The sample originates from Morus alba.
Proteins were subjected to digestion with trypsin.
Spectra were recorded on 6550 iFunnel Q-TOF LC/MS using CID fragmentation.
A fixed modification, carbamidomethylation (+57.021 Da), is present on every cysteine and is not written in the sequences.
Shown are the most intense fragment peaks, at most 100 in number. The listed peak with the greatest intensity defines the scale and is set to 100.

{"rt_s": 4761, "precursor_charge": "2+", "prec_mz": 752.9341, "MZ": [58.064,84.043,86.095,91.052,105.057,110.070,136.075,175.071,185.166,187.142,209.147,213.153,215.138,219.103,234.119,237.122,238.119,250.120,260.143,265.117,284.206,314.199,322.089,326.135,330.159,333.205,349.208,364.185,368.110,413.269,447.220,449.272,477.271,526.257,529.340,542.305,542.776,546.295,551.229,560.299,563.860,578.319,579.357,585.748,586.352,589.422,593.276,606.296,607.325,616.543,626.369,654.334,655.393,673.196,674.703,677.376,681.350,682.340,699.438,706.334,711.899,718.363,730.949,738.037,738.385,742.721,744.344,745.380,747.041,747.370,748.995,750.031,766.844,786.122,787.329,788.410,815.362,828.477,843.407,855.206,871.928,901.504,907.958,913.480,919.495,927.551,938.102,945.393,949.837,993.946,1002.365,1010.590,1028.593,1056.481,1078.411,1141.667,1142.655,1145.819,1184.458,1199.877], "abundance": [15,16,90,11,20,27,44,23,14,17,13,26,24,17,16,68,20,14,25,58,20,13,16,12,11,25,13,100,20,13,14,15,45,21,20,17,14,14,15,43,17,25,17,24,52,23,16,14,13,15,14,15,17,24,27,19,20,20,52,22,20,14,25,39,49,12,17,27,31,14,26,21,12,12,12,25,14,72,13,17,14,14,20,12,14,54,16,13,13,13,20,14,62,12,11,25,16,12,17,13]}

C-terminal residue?
Lysine, K.

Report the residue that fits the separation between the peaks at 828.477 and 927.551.
Observed difference: 99.074. Matching residue: valine (V). Residue mass: 99.068.

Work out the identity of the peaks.
y6 = 586.352, y7 +I = 699.438, y8 +E = 828.477, y9 +V = 927.551, y10 +T = 1028.593, y11 +I = 1141.667, b2 +TY = 265.117, b3 +V = 364.185, b4 +I = 477.271, b5 +T = 578.319, b6 +V = 677.376, y10-H2O = 1010.590, b5-H2O = 560.299, b7-H2O = 788.410, b8-H2O = 901.504, a2 = 237.122, a4 = 449.272, imm. E-H2O = 84.043, imm. L/I = 86.095, imm. Y = 136.075

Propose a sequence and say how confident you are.
TYVITVEIPGVSVK
Probability correct: 99%

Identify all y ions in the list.
y6, y7, y8, y9, y10 and y11.

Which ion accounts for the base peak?
Identity of m/z 364.185: b3 - the first 3 residues (TYV), charge 1+.

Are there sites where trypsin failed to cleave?
No site was missed.